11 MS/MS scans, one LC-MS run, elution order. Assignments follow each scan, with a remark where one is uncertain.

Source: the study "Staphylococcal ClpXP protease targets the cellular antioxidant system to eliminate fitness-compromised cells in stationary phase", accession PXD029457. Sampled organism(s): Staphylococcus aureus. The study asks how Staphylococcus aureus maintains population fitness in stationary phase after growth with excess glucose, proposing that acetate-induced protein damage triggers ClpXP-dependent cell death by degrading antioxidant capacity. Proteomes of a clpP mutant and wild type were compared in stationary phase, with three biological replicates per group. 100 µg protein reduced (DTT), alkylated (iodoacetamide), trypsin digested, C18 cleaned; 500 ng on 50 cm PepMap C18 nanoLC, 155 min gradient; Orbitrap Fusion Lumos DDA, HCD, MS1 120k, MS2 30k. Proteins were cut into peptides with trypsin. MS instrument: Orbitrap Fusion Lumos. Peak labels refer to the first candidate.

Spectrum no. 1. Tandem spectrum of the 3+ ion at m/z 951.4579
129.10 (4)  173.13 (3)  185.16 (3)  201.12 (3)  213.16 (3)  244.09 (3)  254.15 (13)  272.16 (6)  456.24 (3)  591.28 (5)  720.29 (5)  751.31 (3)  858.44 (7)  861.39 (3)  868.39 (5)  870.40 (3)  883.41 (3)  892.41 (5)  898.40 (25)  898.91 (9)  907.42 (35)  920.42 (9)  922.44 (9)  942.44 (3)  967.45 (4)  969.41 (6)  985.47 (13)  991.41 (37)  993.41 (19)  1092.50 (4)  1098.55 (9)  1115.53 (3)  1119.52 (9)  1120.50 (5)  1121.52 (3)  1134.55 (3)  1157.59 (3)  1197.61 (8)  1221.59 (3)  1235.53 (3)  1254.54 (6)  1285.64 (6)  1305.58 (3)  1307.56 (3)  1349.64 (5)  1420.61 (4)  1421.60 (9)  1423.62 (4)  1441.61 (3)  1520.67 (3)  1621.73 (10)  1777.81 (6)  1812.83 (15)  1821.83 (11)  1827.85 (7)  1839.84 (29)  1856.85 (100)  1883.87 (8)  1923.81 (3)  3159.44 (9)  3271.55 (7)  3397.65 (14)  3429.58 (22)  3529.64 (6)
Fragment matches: 591.28 (y6) | 751.31 (y7 +C(+57.02)) | 969.41 (y9 +AF) | 1254.54 (y12 +GDL) | 985.47 (b9) | 1098.55 (b10 +I) | 1197.61 (b11 +V) | 129.10 (y1-18) | 868.39 (b8-18) | 967.45 (b9-18)
First choice: ARDDQNVSVIVLTGEGDLAFC(+57.02)SGGDQK via the M+1 peak
Confidence in the match: 0.90
Calculated mass: 2850.3454 Da | Protein match: 1,4-dihydroxy-2-naphthoyl-CoA synthase (menB, Q99V48) | Order not shown by the fragments: A1-V9, L12-E15, G16-L18, A19-F20, S22-K27

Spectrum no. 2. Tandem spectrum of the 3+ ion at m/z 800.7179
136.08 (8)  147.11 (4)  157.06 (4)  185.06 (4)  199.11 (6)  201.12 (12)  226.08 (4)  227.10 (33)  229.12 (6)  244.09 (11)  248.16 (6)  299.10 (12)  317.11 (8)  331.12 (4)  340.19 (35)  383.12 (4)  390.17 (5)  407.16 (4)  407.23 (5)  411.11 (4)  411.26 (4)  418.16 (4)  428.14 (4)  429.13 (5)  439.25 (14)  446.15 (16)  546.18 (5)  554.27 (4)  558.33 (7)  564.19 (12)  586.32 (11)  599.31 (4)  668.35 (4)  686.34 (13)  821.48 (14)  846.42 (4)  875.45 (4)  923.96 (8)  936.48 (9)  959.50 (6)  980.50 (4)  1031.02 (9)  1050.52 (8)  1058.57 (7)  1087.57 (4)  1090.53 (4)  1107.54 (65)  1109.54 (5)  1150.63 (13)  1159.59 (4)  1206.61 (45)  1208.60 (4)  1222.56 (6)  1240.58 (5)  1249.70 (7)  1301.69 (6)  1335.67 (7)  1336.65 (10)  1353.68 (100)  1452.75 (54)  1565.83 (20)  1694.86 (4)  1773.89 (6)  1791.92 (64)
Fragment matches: 147.11 (y1 +K) | 248.16 (y2 +T) | 599.31 (y5 +STY) | 686.34 (y6 +S) | 936.48 (y8 +HL) | 1050.52 (y9 +N) | 1107.54 (y10 +G) | 554.27 (y10^2) | 1206.61 (y11 +V) | 1353.68 (y12 +F) | 1452.75 (y13 +V) | 1565.83 (y14 +I) | 1694.86 (y15 +E) | 1791.92 (y16 +P) | 317.11 (b3 +NSN(+0.98)) | 446.15 (b4 +E) | 1335.67 (y12-18) | 1336.65 (y12-17) | 668.35 (y12-18^2) | 185.06 (b2-17) | 299.10 (b3-18) | 428.14 (b4-18) | 429.13 (b4-17) | 418.16 (a4) | 199.11 (internal PE-28) | 201.12 (internal LS) | 227.10 (internal PE) | 340.19 (internal PEI) | 390.17 (internal EYP) | 439.25 (internal PEIV) | 586.32 (internal PEIVF) | 136.08 (immonium Y)
First choice: NSN(+0.98)EYPEIVFVGNHLSSTYTK
Confidence in the match: 0.70
Other possibilities: N(+0.98)SNEYPEIVFVGNHLSSTYTK (confidence 0.25)
The peaks do not settle the modification site.
Protein match: Glucose-6-phosphate isomerase (pgi, P64194)

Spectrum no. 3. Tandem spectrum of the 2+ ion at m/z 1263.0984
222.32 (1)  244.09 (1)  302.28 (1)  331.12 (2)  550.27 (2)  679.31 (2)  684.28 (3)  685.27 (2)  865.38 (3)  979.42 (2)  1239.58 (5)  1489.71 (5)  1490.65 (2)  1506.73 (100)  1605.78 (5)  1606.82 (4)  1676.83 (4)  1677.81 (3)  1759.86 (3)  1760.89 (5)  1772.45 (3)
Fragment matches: 550.27 (y5) | 679.31 (y6 +E) | 865.38 (y8 +GE) | 979.42 (y9 +N) | 1239.58 (y11 +FL) | 1506.73 (y14 +PAV) | 1605.78 (y15 +V) | 1676.83 (y16 +A) | 1489.71 (y14-17) | 1759.86 (y17-64) | 684.28 (b6-18) | 685.27 (b6-17) | 331.12 (internal SEN)
First choice: EESENIM(+15.99)AVPAVFLNGEEFGNGR
Confidence in the match: 0.90
Calculated mass: 2524.1540 Da | Precursor error: +11.2 ppm | Protein match: Alkyl hydroperoxide reductase subunit F (ahpF, P66012) | Order not shown by the fragments: E1-M7, P10-V12, F13-L14, G16-E17, F19-R23

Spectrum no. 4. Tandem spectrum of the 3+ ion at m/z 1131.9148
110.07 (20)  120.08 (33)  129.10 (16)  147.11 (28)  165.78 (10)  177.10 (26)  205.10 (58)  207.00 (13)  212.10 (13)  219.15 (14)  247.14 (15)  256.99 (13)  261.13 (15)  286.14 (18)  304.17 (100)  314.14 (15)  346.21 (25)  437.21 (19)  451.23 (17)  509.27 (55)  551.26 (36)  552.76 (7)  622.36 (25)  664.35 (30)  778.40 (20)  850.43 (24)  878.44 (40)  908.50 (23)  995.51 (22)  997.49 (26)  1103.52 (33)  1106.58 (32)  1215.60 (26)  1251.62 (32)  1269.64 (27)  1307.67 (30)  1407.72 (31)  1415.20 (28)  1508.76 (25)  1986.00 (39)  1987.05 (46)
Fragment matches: 147.11 (y1 +K) | 346.21 (y3 +AQ) | 509.27 (y4 +Y) | 622.36 (y5 +I) | 1106.58 (y10) | 1269.64 (y11 +Y) | 1987.05 (y17) | 1307.67 (y24^2) | 205.10 (b2 +GF) | 304.17 (b3 +V) | 451.23 (b4 +F) | 129.10 (y1-18) | 177.10 (a2) | 219.15 (internal FV-28) | 247.14 (internal FV) | 286.14 (internal LGD) | 314.14 (internal GANA) | 110.07 (immonium H) | 120.08 (immonium F)
First choice: GFVFLDVGANADAKPEHLLQYAQLGDIYAQK via the M+2 peak
Confidence in the match: 0.50
Other possibilities: GFVFLDVGAN(+0.98)ADAKPEHLLQYAQLGDIYAQK via the M+1 peak (confidence 0.35)
The extra dalton could be deamidation or an isotope peak.
Protein match: Phosphate acyltransferase (plsX, P65738)

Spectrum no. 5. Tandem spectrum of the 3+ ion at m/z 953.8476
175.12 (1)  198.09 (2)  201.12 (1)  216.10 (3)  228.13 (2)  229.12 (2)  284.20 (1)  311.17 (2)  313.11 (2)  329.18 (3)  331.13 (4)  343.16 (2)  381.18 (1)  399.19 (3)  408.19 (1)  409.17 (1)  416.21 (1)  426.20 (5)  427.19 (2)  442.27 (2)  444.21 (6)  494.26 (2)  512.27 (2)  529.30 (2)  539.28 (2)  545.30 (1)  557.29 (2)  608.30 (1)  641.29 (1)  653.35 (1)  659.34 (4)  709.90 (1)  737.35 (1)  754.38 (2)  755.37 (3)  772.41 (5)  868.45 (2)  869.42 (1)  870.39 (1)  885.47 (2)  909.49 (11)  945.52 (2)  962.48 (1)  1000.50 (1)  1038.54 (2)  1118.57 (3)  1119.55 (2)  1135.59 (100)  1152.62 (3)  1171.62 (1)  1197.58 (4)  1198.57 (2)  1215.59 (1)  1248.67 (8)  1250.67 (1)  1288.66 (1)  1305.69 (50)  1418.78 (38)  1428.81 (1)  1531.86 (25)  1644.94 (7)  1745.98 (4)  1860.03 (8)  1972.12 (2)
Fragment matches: 175.12 (y1 +R) | 545.30 (y4 +QLE) | 909.49 (y7 +HLN) | 1038.54 (y8 +E) | 1135.59 (y9 +P) | 1248.67 (y10 +I) | 1305.69 (y11 +G) | 653.35 (y11^2) | 1418.78 (y12 +I) | 709.90 (y12^2) | 1531.86 (y13 +I) | 1644.94 (y14 +L) | 1745.98 (y15 +T) | 1860.03 (y16 +N) | 229.12 (b2 +LN(+0.98)) | 343.16 (b3 +N) | 444.21 (b4 +T) | 557.29 (b5 +L) | 1000.50 (b9) | 1215.59 (b11 +NT) | 1118.57 (y9-17) | 1288.66 (y11-17) | 1250.67 (y22-17^2) | 426.20 (b4-18) | 427.19 (b4-17) | 539.28 (b5-18) | 870.39 (b8-17) | 1197.58 (b11-18) | 1198.57 (b11-17) | 201.12 (a2) | 416.21 (a4) | 529.30 (a5) | 198.09 (internal NT-18) | 216.10 (internal NT) | 228.13 (internal IN) | 284.20 (internal IIG) | 311.17 (internal NTL-18) | 313.11 (internal N(+0.98)NT-18) | 329.18 (internal NTL) | 331.13 (internal N(+0.98)NT) | 442.27 (internal INTL)
First choice: LN(+0.98)NTLSNEINTLIIGIPEHLNQLER
Confidence in the match: 0.70
Other possibilities: LNN(+0.98)TLSNEINTLIIGIPEHLNQLER (confidence 0.30)
The peaks do not settle the modification site.

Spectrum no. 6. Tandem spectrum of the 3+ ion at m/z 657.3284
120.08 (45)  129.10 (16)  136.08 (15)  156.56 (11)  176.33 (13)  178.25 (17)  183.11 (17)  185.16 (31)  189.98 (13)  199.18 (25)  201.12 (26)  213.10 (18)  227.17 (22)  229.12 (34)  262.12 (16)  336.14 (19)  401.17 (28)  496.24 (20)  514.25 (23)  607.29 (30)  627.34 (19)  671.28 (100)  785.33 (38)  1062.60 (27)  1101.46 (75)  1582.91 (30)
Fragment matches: 213.10 (y2 +GH) | 671.28 (y6) | 336.14 (y6^2) | 785.33 (y7 +N) | 401.17 (b4) | 514.25 (b5 +L) | 627.34 (b6 +I) | 607.29 (y6-64) | 496.24 (b5-18) | 199.18 (internal LI-28) | 201.12 (internal DL-28) | 227.17 (internal LI) | 229.12 (internal DL) | 120.08 (immonium F)
First choice: GDLDLIILNFANPDM(+15.99)VGH
Confidence in the match: 0.90
Calculated mass: 1968.9615 Da | Precursor error: +0.9 ppm | Protein match: 2,3-bisphosphoglycerate-independent phosphoglycerate mutase (gpmI, P64269) | Order not shown by the fragments: G1-D4, I7-A11, P13-V16, G17-H18

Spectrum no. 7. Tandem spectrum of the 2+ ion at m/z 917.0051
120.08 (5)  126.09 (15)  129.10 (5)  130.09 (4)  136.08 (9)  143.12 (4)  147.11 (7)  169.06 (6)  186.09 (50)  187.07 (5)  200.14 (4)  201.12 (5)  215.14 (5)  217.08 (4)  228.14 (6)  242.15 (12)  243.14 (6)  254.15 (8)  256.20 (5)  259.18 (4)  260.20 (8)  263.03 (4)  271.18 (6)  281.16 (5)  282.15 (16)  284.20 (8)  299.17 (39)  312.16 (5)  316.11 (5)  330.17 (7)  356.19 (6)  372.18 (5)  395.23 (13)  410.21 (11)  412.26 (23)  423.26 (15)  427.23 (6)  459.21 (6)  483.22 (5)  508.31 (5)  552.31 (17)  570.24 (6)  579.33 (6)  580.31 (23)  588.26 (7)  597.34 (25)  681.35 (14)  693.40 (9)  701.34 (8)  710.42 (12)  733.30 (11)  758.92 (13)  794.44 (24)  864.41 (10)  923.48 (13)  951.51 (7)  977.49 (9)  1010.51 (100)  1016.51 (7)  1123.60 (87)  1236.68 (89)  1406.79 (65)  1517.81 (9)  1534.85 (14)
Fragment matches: 147.11 (y1 +K) | 260.20 (y2 +I) | 423.26 (y3 +Y) | 552.31 (y4 +E) | 681.35 (y5 +E) | 794.44 (y6 +L) | 923.48 (y7 +E) | 1010.51 (y8 +S) | 1123.60 (y9 +I) | 1236.68 (y10 +L) | 1406.79 (y11 +K(+42.01)) | 1534.85 (y12 +Q) | 186.09 (b2 +AN) | 299.17 (b3 +I) | 427.23 (b4 +Q) | 597.34 (b5 +K(+42.01)) | 710.42 (b6 +L) | 412.26 (b7^2 +I) | 129.10 (y1-18) | 130.09 (y1-17) | 1517.81 (y12-17) | 758.92 (y12-18^2) | 169.06 (b2-17) | 281.16 (b3-18) | 282.15 (b3-17) | 410.21 (b4-17) | 579.33 (b5-18) | 580.31 (b5-17) | 693.40 (b6-17) | 271.18 (a3) | 200.14 (internal NI-28) | 201.12 (internal IS) | 215.14 (internal EL-28) | 217.08 (internal SE) | 228.14 (internal NI) | 242.15 (internal IQ) | 243.14 (internal EL) | 256.20 (internal K(+42.01)L-28) | 284.20 (internal K(+42.01)L) | 312.16 (internal ISE-18) | 330.17 (internal ISE) | 356.19 (internal NIQ) | 372.18 (internal ELE) | 459.21 (internal SELE) | 126.09 (immonium K(ac)-17) | 136.08 (immonium Y) | 143.12 (immonium K(ac))
First choice: ANIQK(+42.01)LISELEEYIK
Confidence in the match: 0.90
Calculated mass: 1831.9931 Da | Precursor error: +1.4 ppm | Protein match: HTH-type transcriptional regulator SarR (sarR, Q7A2M3) | Order not shown by the fragments: A1-N2

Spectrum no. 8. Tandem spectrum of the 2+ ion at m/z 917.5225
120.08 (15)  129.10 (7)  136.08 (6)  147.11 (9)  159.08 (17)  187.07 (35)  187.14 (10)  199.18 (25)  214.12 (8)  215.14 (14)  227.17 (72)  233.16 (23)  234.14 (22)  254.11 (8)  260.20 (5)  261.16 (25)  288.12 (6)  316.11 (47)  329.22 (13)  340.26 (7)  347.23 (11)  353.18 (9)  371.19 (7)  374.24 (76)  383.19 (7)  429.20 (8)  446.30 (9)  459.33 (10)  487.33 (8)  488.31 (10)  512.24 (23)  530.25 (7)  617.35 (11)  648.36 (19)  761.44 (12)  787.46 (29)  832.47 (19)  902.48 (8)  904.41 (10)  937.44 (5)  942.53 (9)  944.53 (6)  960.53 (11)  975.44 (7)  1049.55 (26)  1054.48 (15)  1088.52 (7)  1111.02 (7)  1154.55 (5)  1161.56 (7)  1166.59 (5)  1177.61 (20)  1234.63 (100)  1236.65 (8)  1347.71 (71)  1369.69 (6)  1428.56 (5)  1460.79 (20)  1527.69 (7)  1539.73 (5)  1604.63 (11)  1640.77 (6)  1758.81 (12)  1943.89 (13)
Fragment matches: 147.11 (y1 +K) | 260.20 (y2 +I) | 488.31 (y4 +EV) | 617.35 (y5 +E) | 787.46 (y7 +GI) | 902.48 (y8 +D) | 1049.55 (y9 +F) | 1177.61 (y11 +GA) | 1234.63 (y12 +G) | 1347.71 (y13 +L) | 1460.79 (y14 +I) | 227.17 (b2 +IL) | 374.24 (b3 +F) | 487.33 (b4 +I) | 129.10 (y1-18) | 199.18 (a2) | 459.33 (a4) | 233.16 (internal LF-28) | 261.16 (internal LF) | 429.20 (internal GIEE) | 120.08 (immonium F)
First choice: ILFILGGAFDGIEEVIK
Confidence in the match: 0.99
Calculated mass: 1833.0288 Da | Precursor error: +0.9 ppm | Protein match: ATP-dependent Clp protease ATP-binding subunit ClpX (clpX, P63789) | Order not shown by the fragments: G7-A8, G11-I12, E14-V15

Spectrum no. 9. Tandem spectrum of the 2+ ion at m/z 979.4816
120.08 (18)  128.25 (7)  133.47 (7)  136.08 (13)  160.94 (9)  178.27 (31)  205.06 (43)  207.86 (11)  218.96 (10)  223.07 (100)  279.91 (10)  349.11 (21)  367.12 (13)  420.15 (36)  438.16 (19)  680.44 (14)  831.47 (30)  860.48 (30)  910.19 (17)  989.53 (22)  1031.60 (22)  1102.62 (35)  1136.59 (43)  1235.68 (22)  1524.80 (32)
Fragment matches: 860.48 (y8) | 989.53 (y9 +E) | 1136.59 (y10 +F) | 1235.68 (y11 +V) | 223.07 (b2 +E(+21.98)A) | 367.12 (b4 +GS) | 438.16 (b5 +A) | 205.06 (b2-18) | 349.11 (b4-18) | 420.15 (b5-18) | 120.08 (immonium F)
First choice: EAGSAVDAVFESIQNSLAK plus a sodium ion in place of a proton (+21.982 Da), site not determined
Confidence in the match: 0.40

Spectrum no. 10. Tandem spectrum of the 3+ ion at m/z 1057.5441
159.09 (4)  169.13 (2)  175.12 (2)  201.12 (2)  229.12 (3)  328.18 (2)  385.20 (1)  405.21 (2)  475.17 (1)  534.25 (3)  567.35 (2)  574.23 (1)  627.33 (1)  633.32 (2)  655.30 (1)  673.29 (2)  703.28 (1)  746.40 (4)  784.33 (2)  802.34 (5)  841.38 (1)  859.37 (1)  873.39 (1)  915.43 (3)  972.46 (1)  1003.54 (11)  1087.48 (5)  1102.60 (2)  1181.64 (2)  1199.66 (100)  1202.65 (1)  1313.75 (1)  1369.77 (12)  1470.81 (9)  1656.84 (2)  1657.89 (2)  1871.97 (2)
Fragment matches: 175.12 (y1 +R) | 405.21 (y3 +TE) | 534.25 (y4 +E) | 633.32 (y5 +V) | 746.40 (y6 +L) | 1003.54 (y8 +SK(+42.01)) | 1102.60 (y9 +V) | 1199.66 (y10 +P) | 1369.77 (y12 +GI) | 1470.81 (y13 +T) | 1871.97 (y16 +SQW) | 229.12 (b2 +EV) | 328.18 (b3 +V) | 673.29 (b6 +TDE) | 802.34 (b7 +E) | 915.43 (b8 +I) | 972.46 (b9 +G) | 1087.48 (b10 +D) | 1181.64 (y10-18) | 655.30 (b6-18) | 784.33 (b7-18) | 201.12 (a2) | 567.35 (internal PVSK(+42.01)L) | 159.09 (immonium W)
First choice: EVVTDEEIGDIVSQWTGIPVSK(+42.01)LVETER
Confidence in the match: 0.90
Calculated mass: 3169.6031 Da | Precursor error: +2.3 ppm | Protein match: Chaperone protein ClpB (clpB, Q99VB5) | Order not shown by the fragments: E1-V2, T4-E6, I11-V12, S13-W15, G17-I18, S21-K22, T26-E27

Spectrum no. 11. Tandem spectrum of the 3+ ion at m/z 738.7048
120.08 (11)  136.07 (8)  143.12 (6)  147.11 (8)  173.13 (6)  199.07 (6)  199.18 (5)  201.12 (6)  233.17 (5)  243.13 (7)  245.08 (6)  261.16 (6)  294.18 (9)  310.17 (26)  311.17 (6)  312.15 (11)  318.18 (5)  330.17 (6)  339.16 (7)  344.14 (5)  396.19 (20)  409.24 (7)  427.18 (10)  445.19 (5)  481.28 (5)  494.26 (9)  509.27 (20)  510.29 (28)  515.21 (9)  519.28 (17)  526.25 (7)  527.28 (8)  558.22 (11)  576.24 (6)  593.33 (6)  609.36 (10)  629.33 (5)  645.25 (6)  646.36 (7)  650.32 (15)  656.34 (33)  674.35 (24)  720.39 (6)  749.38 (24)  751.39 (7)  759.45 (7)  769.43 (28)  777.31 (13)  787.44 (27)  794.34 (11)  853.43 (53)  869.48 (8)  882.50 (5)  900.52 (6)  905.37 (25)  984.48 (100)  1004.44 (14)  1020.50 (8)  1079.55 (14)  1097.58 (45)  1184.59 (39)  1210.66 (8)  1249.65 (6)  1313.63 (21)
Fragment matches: 147.11 (y1 +K) | 294.18 (y2 +F) | 494.26 (y4 +AE) | 593.33 (y5 +V) | 869.48 (y7 +YL) | 1097.58 (y9 +ID) | 1210.66 (y10 +I) | 515.21 (b5) | 777.31 (b7 +FD) | 905.37 (b8 +Q) | 1004.44 (b9 +V) | 646.36 (y11-18^2) | 143.12 (a1) | 120.08 (immonium F) | 136.07 (immonium Y)
First choice: (+57.02)-LGGDDFDQVIIDYLVAEFK
Confidence in the match: 0.60
Other possibilities: LGGDD(+57.02)FDQVIIDYLVAEFK (confidence 0.05); LGGD(+57.02)DFDQVIIDYLVAEFK (confidence 0.05)
The peaks do not settle the modification site.